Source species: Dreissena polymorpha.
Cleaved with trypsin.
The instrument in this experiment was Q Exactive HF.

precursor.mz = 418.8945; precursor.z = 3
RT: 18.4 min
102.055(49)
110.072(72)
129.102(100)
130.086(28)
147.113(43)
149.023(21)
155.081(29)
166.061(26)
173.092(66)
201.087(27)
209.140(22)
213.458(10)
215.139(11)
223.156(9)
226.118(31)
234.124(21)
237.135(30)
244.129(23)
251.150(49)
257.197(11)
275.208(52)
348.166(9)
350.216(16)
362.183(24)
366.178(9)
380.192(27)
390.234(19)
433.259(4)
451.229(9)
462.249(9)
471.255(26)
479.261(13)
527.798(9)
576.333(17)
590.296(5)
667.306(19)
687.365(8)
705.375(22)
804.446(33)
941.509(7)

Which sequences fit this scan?
AEIHVESVDKK 0.99

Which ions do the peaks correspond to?
147.113 y1 +K, 275.208 y2 +K, 390.234 y3 +D, 576.333 y5 +SV, 705.375 y6 +E, 804.446 y7 +V, 941.509 y8 +H, 471.255 y8(2+), 527.798 y9(2+) +I, 201.087 b2 +AE, 451.229 b4 +IH, 226.118 b4(2+), 129.102 y1-H2O, 130.086 y1-NH3, 257.197 y2-H2O, 687.365 y6-H2O, 462.249 y8-H2O(2+), 173.092 a2, 209.140 int HV-CO, 223.156 int IH-CO, 237.135 int HV, 244.129 int DK, 251.150 int IH, 348.166 int HVE-H2O, 350.216 int IHV, 362.183 int EIH-H2O, 366.178 int HVE, 380.192 int EIH, 479.261 int EIHV, 102.055 imm E, 110.072 imm H